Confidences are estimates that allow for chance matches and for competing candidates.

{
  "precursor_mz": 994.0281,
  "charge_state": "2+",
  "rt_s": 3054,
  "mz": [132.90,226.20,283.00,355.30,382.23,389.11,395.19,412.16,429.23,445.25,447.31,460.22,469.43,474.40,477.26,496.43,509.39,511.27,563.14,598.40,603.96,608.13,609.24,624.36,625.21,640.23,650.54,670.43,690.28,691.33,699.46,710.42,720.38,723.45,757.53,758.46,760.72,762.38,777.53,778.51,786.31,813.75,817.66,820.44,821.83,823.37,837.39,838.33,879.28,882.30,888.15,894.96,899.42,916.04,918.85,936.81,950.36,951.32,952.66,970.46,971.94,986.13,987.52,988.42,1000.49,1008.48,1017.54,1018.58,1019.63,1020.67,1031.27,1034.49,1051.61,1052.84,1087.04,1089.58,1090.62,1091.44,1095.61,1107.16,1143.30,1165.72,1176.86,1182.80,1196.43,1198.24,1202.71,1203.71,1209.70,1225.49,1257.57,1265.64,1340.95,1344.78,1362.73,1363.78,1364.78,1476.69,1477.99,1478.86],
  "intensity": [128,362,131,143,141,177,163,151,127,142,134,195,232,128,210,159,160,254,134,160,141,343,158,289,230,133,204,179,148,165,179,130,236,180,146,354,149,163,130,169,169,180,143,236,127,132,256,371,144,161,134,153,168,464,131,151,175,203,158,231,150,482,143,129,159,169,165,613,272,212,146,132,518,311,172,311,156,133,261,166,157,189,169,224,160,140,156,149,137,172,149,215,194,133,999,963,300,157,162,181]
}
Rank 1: VGPQENPTLTINVFGTATK
Posterior probability: 0.99
Competing matches: none close
Monoisotopic mass: 1986.0422 Da | Explained intensity: 23% | Bond coverage: 11 of 18 | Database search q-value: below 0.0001 | Species: Arabidopsis thaliana | Neutral mass: 1986.042 Da | Order not shown by the fragments: V1-G2, P3-Q4, T10-I11, G15-K19
Labelled peaks: y5 (477.26), y6 +F (624.36), y7 +V (723.45), y8 +N (837.39), y10 +TI (1051.61), y12 +TL (1265.64), y13 +P (1362.73), y14 +N (1476.69), y17²⁺ +PQE (916.04), b4 (382.23), b5 +E (511.27), b8 +NPT (823.37), y5-NH3 (460.22), y8-NH3 (820.44), y13-H2O (1344.78), a3 (226.20)

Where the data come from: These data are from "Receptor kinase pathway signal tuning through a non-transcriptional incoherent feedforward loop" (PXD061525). Origin (species): Arabidopsis thaliana. Sample conditions: treatment: CLE45 peptide; material: roots; dose: 20 nM; time: 3 h treatment; extract: anti-GFP immunoprecipitate, gel lane 15-250 kDa. The peptides result from digestion with trypsin. The mass spectrometer used for acquisition was Orbitrap Fusion. Fragment m/z values are accurate only to about 0.5.